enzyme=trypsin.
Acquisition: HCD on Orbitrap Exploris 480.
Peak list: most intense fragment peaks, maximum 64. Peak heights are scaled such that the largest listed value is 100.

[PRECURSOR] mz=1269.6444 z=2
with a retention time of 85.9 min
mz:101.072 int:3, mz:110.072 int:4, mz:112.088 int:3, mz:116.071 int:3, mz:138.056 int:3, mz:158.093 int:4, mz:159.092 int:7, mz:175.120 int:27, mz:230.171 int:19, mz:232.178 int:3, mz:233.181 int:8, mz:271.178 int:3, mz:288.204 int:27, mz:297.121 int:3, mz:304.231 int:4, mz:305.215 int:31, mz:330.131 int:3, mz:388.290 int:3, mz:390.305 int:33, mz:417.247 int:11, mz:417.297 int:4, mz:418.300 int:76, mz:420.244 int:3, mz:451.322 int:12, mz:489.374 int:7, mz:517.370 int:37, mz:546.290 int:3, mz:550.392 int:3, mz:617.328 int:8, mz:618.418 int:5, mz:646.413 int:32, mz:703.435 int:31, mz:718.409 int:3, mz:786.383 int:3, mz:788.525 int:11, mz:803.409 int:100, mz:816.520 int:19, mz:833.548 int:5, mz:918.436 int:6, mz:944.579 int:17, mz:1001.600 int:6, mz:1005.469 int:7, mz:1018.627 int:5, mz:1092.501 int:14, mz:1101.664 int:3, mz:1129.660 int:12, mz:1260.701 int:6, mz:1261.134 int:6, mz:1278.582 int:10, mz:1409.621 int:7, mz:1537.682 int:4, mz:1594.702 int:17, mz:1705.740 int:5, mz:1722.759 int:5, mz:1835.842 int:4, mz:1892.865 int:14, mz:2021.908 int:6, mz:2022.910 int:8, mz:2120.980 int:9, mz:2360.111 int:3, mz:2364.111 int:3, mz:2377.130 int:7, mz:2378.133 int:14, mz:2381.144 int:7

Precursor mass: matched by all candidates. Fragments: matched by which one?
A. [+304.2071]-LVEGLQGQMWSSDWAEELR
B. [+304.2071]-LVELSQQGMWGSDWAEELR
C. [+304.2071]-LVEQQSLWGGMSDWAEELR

Result: A, [+304.2071]-LVEGLQGQMWSSDWAEELR.

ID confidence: very strong
Fragment ions: 101.072 = imm Q; 112.088 = imm R-NH3; 158.093 = y1-NH3; 159.092 = imm W; 175.120 = y1; 271.178 = y2-NH3; 288.204 = y2; 305.215 = intact tag; 330.131 = int(AEE); 390.305 = a1; 417.247 = y3; 418.300 = b1; 489.374 = a2; 517.370 = b2; 546.290 = y4; 617.328 = y5; 618.418 = a3; 646.413 = b3; 703.435 = b4; 786.383 = y6-NH3; 788.525 = a5; 803.409 = y6; 816.520 = b5; 918.436 = y7; 944.579 = b6; 1001.600 = b7; 1005.469 = y8; 1092.501 = y9; 1101.664 = a8; 1129.660 = b8; 1260.701 = b9; 1261.134 = precursor-NH3²⁺; 1278.582 = y10; 1409.621 = y11; 1537.682 = y12; 1594.702 = y13; 1705.740 = y14-NH3; 1722.759 = y14; 1835.842 = y15; 1892.865 = y16; 2021.908 = y17; 2022.910 = y17 isotope; 2120.980 = y18